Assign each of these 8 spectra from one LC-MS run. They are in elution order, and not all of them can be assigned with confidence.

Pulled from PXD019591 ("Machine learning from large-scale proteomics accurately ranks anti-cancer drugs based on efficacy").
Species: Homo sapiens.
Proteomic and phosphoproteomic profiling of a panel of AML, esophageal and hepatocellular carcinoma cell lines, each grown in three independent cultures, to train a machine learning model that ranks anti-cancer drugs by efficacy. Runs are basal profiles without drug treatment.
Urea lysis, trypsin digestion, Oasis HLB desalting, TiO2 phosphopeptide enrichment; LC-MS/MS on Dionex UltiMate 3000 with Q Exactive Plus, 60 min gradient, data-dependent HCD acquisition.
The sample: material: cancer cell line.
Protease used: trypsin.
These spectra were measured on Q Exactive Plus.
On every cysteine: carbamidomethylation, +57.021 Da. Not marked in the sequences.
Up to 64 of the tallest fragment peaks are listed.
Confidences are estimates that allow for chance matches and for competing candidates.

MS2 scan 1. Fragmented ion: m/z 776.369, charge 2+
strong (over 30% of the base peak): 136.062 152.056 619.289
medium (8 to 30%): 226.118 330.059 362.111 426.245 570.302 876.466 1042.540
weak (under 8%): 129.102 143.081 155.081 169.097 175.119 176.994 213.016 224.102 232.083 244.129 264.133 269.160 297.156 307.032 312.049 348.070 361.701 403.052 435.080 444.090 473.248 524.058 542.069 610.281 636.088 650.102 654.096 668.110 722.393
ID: AATAPPS(ph)PGPAQPGPR 99%
Share of listed intensity explained: 42%
Source protein: Sterile alpha motif domain-containing protein 1 (SAMD1, Q6SPF0)
Fragment assignments:
ion	m/z
b2	143.08
y1	175.12
b3-H2O	226.12
b3	244.13
b4-H2O	297.16
int(PPS(ph))	362.11
y4	426.25
y10-H3PO4^2	473.25
y12-H3PO4^2	570.30
y12-H2O^2	610.28
y12^2	619.29
y7	722.39
y9	876.47
y11-H3PO4	1042.54

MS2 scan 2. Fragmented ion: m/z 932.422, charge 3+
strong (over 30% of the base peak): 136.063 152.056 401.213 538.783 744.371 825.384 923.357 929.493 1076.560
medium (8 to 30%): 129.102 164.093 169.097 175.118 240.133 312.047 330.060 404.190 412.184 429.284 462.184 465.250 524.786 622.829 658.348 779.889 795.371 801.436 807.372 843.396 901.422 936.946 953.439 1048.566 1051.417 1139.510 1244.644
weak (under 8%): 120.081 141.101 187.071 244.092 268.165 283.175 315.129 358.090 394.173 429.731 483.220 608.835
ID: LATIHGHAGAFPAAGDAGEGAPGGGSS(ph)PER 75%; LATIHGHAGAFPAAGDAGEGAPGGGS(ph)SPER 15%
Source protein: Proline and serine-rich protein 2 (PROSER2, Q86WR7)
Fragment assignments (top candidate):
ion	m/z
immonium F	120.08
int(PA-CO)	141.10
int(PA)	169.10
y1	175.12
int(DA)	187.07
int(PAA)	240.13
int(AGD)	244.09
b3-H2O	268.17
int(AAGD)	315.13
y3	401.21
int(PAAGD)	412.18
b9^2	429.73
y9^2	462.18
b10^2	465.25
int(PAAGDA)	483.22
b11^2	538.78
b13^2	622.83
b14^2	658.35
b16^2	744.37
b17^2	779.89
b8	801.44
y9-H3PO4	825.38
y9	923.36
b10	929.49
b21^2	936.95
y11-H3PO4	953.44
a11	1048.57
y11	1051.42
b11	1076.56
y13-H3PO4	1139.51
b13	1244.64

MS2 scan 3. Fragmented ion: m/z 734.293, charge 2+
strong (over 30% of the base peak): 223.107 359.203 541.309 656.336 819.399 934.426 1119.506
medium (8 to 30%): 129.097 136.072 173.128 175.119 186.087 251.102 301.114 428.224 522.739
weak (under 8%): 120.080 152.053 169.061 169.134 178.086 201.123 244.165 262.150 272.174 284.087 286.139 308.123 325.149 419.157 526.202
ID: SYGQDYDLS(ph)PSR 99%
Share of listed intensity explained: 79%
Source protein: Cyclin-dependent kinase 12 (CDK12, Q9NYV4)
Fragment assignments:
ion	m/z
y1	175.12
int(GQ)	186.09
a2	223.11
b2	251.10
y2	262.15
int(GQD)	301.11
b3	308.12
y3	359.20
b4-NH3	419.16
y4-H3PO4	428.22
y4	526.20
y5-H3PO4	541.31
y6-H3PO4	656.34
y7-H3PO4	819.40
y8-H3PO4	934.43
y10-H3PO4	1119.51

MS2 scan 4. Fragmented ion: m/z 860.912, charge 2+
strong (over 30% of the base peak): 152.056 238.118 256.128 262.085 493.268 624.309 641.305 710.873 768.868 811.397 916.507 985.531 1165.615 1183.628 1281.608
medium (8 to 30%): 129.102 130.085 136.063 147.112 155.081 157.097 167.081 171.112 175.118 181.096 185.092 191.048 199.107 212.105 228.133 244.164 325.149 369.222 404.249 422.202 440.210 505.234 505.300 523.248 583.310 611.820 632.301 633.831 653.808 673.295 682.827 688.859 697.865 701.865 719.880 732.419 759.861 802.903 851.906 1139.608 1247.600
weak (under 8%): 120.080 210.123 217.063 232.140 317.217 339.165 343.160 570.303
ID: PSPGTPTS(ph)PSNLTSGLK 98%
Share of listed intensity explained: 58%
Source protein: Regulation of nuclear pre-mRNA domain-containing protein 2 (RPRD2, Q5VT52)
Fragment assignments:
ion	m/z
y1-H2O	129.10
y1-NH3	130.09
y1	147.11
int(PG)	155.08
a2	157.10
b2-H2O	167.08
int(GL)	171.11
int(TP-H2O)	181.10
b2	185.09
int(TP)	199.11
int(NL)	228.13
int(PGT-H2O)	238.12
int(PGT)	256.13
y3	317.22
b4	339.17
int(SPGT)	343.16
y4	404.25
b5-H2O	422.20
b5	440.21
y10-H3PO4^2	493.27
y5	505.30
y12-H2O^2	632.30
y12^2	641.31
y13-H2O^2	682.83
y15-H3PO4^2	719.88
y7	732.42
y15-H2O^2	759.86
y15^2	768.87
prec-H2O^2	851.91
y9	916.51
y10-H3PO4	985.53
y12-H3PO4	1183.63
y12	1281.61

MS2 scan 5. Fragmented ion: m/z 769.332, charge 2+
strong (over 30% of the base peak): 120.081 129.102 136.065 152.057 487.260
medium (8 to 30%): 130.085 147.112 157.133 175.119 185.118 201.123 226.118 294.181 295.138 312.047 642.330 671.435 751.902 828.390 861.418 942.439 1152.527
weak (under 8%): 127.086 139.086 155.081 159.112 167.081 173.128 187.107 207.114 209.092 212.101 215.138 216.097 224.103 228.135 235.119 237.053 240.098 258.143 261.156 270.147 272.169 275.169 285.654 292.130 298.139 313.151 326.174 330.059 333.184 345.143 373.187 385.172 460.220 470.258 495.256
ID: DSLS(ph)LNGEFGYQK 90%; DS(ph)LSLNGEFGYQK 10%
Share of listed intensity explained: 29%
Source protein: Sorting nexin-29 (SNX29, Q8TEQ0)
Fragment assignments (top candidate):
ion	m/z
immonium F	120.08
y1-H2O	129.10
y1-NH3	130.09
y1	147.11
y2-NH3	258.14
y2	275.17
b3-H2O	298.14
b4-H3PO4	385.17
y4	495.26
y5	642.33
y7	828.39
y8	942.44

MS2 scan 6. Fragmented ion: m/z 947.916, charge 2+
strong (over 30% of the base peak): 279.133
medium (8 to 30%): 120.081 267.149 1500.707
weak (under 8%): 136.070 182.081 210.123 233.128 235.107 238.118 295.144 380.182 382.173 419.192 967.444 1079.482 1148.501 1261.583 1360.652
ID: FFSSETTAAHS(ph)LVGTPY 80%; FFSS(ph)ETTAAHSLVGTPY 5%; FFSSET(ph)TAAHSLVGTPY 5%
Source protein: Serine/threonine-protein kinase Nek6 (NEK6, Q9HC98)
Fragment assignments (top candidate):
ion	m/z
immonium F	120.08
y1	182.08
int(FS)	235.11
a2	267.15
y2	279.13
b2	295.14
y3	380.18
b3	382.17
y4-H2O	419.19
b10	1079.48
b11-H3PO4	1148.50
b12-H3PO4	1261.58
b13-H3PO4	1360.65

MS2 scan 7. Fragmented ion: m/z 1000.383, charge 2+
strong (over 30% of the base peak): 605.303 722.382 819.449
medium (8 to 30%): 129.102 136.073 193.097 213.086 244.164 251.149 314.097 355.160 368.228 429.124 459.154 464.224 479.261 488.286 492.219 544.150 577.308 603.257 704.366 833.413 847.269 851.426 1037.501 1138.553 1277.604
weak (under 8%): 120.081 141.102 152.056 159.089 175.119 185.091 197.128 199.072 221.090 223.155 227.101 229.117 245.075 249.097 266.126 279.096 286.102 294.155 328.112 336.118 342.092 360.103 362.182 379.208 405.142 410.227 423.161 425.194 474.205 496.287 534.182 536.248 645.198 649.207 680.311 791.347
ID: GYDS(ph)EDDTWEPEQHLV 99%
Share of listed intensity explained: 60%
Source protein: Chromodomain Y-like protein (CDYL, Q9Y232)
Fragment assignments:
ion	m/z
immonium Y	136.07
immonium W	159.09
a2	193.10
b2	221.09
int(HL-CO)	223.16
int(EP)	227.10
int(ED)	245.08
int(HL)	251.15
int(QH)	266.13
int(YD)	279.10
b3	336.12
int(EDD-H2O)	342.09
int(PEQ)	355.16
int(EDD)	360.10
y3	368.23
int(QHL)	379.21
b4-H3PO4	405.14
y4-NH3	479.26
int(PEQH)	492.22
y4	496.29
b5-H3PO4	534.18
int(PEQHL)	605.30
b6-H3PO4	649.21
y6-H2O	704.37
y6	722.38
y7-H2O	833.41
y7	851.43
y8	1037.50
y9	1138.55

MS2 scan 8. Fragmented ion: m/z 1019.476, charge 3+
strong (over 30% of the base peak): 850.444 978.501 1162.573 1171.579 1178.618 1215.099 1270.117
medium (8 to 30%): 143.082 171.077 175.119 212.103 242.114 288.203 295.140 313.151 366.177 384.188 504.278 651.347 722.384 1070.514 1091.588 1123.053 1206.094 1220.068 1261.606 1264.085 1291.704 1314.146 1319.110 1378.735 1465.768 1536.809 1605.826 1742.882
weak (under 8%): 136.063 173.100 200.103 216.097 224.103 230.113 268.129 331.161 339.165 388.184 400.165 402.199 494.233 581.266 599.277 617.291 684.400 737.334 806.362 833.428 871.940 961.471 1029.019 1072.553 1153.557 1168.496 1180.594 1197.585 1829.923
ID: AASTAQSPGMNLSHS(ph)ASSLSLQQAFSELR 95%
Share of listed intensity explained: 71%
Source protein: Serine/threonine-protein kinase WNK1 (WNK1, Q9H4A3)
Fragment assignments:
ion	m/z
b2	143.08
y1	175.12
int(AQ)	200.10
b3-H2O	212.10
int(QS)	216.10
int(SPG-H2O)	224.10
b3	230.11
int(SPG)	242.11
y2	288.20
b4-H2O	313.15
b4	331.16
b5-H2O	384.19
int(STAQ)	388.18
int(PGMN)	400.17
b5	402.20
y4	504.28
b7-H2O	599.28
b7	617.29
y5	651.35
y6	722.38
y7	850.44
y16-H3PO4^2	871.94
y8-NH3	961.47
y8	978.50
y19-H3PO4^2	1029.02
y9	1091.59
y21-H3PO4^2	1123.05
y22-H3PO4^2	1171.58
y10	1178.62
y23-H3PO4^2	1215.10
y23^2	1264.09
y11	1291.70
y24-H2O^2	1319.11
y12	1378.74
y13	1465.77
y14	1536.81
y15-H3PO4	1605.83
y16-H3PO4	1742.88
y17-H3PO4	1829.92